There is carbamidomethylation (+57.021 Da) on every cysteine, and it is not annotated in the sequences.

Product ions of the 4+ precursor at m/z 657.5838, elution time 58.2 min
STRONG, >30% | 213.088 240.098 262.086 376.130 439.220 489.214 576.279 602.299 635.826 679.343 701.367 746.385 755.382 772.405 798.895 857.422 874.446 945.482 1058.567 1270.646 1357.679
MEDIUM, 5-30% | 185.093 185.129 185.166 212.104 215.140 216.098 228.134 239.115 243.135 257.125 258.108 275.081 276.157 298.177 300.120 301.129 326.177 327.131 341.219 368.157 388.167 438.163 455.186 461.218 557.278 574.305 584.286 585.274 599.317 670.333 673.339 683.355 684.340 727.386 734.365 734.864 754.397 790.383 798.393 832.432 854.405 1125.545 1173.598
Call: TCNLLVAIEQQSPDIAQGLHYEK - secure
PTMs: only the fixed ones
Theoretical neutral mass: 2626.3061 Da
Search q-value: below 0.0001
Protein match: S-adenosylmethionine synthase (FUG_LOCUS431796, A0A4U9FA55)
Protein positions: 109-131
Organism: Gibberella zeae
Residues whose order the peaks leave open: T1-C2, I8-Q11, G18-L19, E22-K23
Fragment matches: 185.093 int(SP), 185.129 int(AI), 213.088 int(PD), 215.140 int(IE-CO), 216.098 int(QS), 228.134 int(NL), 240.098 int(EQ-H2O), 243.135 int(IE), 257.125 int(QQ), 258.108 int(EQ), 262.086 b2, 275.081 int(CN), 276.157 y2, 300.120 int(SPD), 301.129 int(HY), 341.219 int(NLL), 376.130 b3, 388.167 int(CNL), 439.220 y3, 461.218 a4, 489.214 b4, 574.305 a5, 576.279 y4, 584.286 b5-H2O, 585.274 b5-NH3, 602.299 b5, 635.826 y11++, 670.333 y12-H2O++, 679.343 y12++, 683.355 b6-H2O, 684.340 b6-NH3, 701.367 b6, 734.365 y13-H2O++, 734.864 y13-NH3++, 746.385 y6, 754.397 b7-H2O, 755.382 b7-NH3, 772.405 b7, 798.393 y14-H2O++, 798.895 y14-NH3++, 857.422 y7-NH3, 874.446 y7, 945.482 y8, 1058.567 y9, 1173.598 y10, 1270.646 b11, 1357.679 b12

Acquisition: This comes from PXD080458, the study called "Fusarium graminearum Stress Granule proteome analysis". Sample source (organism): Fusarium graminearum. Sample conditions: extract: stress granule-enriched fraction. Peptides were produced with trypsin as the protease. Instrument for these spectra: Q Exactive.